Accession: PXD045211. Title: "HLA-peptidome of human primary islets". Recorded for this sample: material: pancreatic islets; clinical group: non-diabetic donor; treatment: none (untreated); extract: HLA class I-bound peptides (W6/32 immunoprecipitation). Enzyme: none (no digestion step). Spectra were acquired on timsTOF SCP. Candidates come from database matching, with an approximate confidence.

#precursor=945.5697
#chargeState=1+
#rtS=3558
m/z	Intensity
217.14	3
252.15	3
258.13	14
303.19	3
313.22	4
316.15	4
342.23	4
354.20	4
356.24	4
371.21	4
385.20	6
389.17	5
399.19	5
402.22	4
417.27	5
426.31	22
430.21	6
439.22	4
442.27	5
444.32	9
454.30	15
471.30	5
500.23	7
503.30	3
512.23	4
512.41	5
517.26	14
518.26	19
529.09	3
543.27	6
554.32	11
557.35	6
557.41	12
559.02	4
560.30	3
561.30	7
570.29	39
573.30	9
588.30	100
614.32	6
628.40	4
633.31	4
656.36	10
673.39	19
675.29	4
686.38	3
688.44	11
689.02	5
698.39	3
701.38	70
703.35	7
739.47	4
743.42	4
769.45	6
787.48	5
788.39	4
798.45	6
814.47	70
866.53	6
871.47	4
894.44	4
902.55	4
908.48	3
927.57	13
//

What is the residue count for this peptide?
8 residues long.

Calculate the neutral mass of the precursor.
Result 944.562 Da; calc: (m/z − 1.00728) × 1.

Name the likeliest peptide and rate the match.
WAMKALLI 98%

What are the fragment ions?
{"b2": 258.13, "internal-KAL": 313.22, "b3": 389.17, "internal-AMKA": 402.22, "internal-KALL": 426.31, "b4-NH3": 500.23, "b4": 517.26, "y5": 557.41, "a5": 560.30, "b5-H2O": 570.29, "b5": 588.30, "a6": 673.39, "y6": 688.44, "b6": 701.38, "b7": 814.47, "precursor-H2O": 927.57}

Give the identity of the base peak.
At m/z 588.30 the ion is b5, which denotes the first 5 residues (WAMKA), charge 1+.

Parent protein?
Phosphatidylserine synthase 1 (PTDSS1, P48651), residues 176 to 183.